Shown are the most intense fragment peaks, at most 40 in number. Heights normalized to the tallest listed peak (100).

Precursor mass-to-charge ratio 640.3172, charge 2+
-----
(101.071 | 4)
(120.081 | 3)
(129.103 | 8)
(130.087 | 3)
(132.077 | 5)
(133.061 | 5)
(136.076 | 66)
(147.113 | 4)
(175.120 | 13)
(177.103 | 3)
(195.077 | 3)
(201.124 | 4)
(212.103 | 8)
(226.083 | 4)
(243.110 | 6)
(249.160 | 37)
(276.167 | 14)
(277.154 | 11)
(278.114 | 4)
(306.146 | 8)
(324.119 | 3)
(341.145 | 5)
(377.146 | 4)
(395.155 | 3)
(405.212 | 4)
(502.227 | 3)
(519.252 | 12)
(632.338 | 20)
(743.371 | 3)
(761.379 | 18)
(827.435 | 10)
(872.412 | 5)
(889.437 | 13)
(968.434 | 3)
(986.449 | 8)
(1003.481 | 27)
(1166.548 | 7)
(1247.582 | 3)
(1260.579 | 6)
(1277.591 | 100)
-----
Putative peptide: IYNQELNETR
Confidence: near certain, 99%
Calculated mass: 1278.6204 Da | Intensity explained: 59% | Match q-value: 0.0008 | Source protein: Structural maintenance of chromosomes protein 3 (SMC3, Q9UQE7) | Position in protein: 227-236 | Organism: Homo sapiens | Termini: one end was not made by the enzyme | Residues the ladder does not order: none
Marked peaks: 101.071 -> immonium Q, 136.076 -> immonium Y, 175.120 -> y1, 243.110 -> internal NQ, 249.160 -> a2, 276.167 -> y2, 277.154 -> b2, 278.114 -> internal YN, 405.212 -> y3, 502.227 -> b4-NH3, 519.252 -> b4, 632.338 -> y5, 743.371 -> b6-H2O, 761.379 -> b6, 872.412 -> y7-NH3, 889.437 -> y7, 986.449 -> b8-H2O, 1003.481 -> y8, 1166.548 -> y9

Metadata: Organism of origin: Homo sapiens. Recorded for this sample: strain: HCT116 RAD21-mAID-mClover OsTIR1; material: chromatin-bound protein immunoprecipitate. The proteins were cleaved with trypsin. MS/MS acquired on Q Exactive. Multiply charged fragments may be listed at their singly charged m/z, since the data were charge-deconvoluted.